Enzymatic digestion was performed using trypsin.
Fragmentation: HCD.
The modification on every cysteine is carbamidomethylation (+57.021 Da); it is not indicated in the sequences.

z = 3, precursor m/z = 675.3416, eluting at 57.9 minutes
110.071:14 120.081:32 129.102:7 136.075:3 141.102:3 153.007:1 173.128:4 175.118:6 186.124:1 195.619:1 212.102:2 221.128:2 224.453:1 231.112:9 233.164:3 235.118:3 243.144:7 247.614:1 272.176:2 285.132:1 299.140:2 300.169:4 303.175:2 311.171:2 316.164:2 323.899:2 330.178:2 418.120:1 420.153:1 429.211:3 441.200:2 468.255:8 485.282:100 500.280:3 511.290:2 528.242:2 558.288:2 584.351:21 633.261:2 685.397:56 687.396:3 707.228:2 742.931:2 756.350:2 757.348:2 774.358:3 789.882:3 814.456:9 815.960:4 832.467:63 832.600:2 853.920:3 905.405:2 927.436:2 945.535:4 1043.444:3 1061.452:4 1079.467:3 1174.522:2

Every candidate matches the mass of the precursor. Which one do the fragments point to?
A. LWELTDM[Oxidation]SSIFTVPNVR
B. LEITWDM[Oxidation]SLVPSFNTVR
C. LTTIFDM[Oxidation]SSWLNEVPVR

LWELTDM[Oxidation]SSIFTVPNVR (A). b and y ions matched: 11 for A, 2 for B and 2 for C.

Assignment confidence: 98%
Fragment annotation: 120.08 [imm. F]; 175.12 [y1+]; 212.10 [int PN]; 243.14 [y4++]; 272.18 [a2+]; 300.17 [b2+]; 311.17 [int VPN]; 429.21 [b3+]; 468.26 [y4-NH3+]; 485.28 [y4+]; 584.35 [y5+]; 685.40 [y6+]; 789.88 [y14-NH3++]; 814.46 [y7-H2O+]; 832.47 [y7+]; 853.92 [y15-H2O++]; 905.41 [b7+]; 945.54 [y8+]; 1061.45 [b9-H2O+]; 1079.47 [b9+]